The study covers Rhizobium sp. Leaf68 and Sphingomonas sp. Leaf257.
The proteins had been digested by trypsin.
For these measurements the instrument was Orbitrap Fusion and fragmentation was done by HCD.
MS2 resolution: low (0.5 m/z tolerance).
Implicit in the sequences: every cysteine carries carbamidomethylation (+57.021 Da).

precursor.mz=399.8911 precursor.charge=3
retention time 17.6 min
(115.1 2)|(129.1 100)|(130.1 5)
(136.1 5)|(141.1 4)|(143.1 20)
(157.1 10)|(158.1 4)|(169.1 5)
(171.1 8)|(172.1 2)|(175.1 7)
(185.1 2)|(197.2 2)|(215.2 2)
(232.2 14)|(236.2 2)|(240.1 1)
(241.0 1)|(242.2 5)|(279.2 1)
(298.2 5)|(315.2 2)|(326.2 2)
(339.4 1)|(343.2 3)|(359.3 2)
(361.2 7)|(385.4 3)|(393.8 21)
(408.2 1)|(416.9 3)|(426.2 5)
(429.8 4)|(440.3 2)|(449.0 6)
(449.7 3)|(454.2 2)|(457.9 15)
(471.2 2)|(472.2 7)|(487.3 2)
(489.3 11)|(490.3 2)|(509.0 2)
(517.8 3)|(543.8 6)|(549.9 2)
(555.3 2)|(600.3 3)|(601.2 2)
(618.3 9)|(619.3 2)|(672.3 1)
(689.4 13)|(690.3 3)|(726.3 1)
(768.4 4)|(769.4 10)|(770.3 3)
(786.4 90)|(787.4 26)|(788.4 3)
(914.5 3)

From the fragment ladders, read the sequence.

The precursor appears at m/z 399.8911 with charge 3+; its neutral mass is 1196.651 Da.

y series, reading in from the C-terminus, initial value water plus a proton (19.018):
y1 175.1: +156.1 = R
y2 232.2: +57.1 = G
y3 361.2: +129.0 = E
y4 489.3: +128.1 = K/Q
y5 618.3: +129.0 = E
y6 689.4: +71.1 = A
y7 786.4: +97.0 = P
y8 914.5: +128.1 = K/Q
Gap from the last y ion to MH+: 283.2 = maybe P + W; order not shown

What the steps support is [283.2](K/Q)PAE(K/Q)EGR; they leave the rest open.

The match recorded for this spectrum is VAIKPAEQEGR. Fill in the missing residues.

Gap 283.2 -> VAI (283.190)
The whole peptide comes to 1196.651 Da, against 1196.651 measured.

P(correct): 99%
Assignments: 786.4 = y7 | 787.4 = y7 M+1 | 393.8 = y7 2+ | 143.1 = a2 | 457.9 = y8 2+ | 232.2 = y2 | 689.4 = y6 | 489.3 = y4 | 157.1 = y1-H2O | 769.4 = y7-NH3 | 618.3 = y5 | 171.1 = b2 | 175.1 = y1 | 361.2 = y3 | 472.2 = y4-NH3 | 768.4 = y7-H2O | 600.3 = y5-H2O | 914.5 = y8 | 690.3 = y6 M+1 | 770.3 = y7-NH3 M+1 | 619.3 = y5 M+1 | 471.2 = y4-H2O | 490.3 = y4 M+1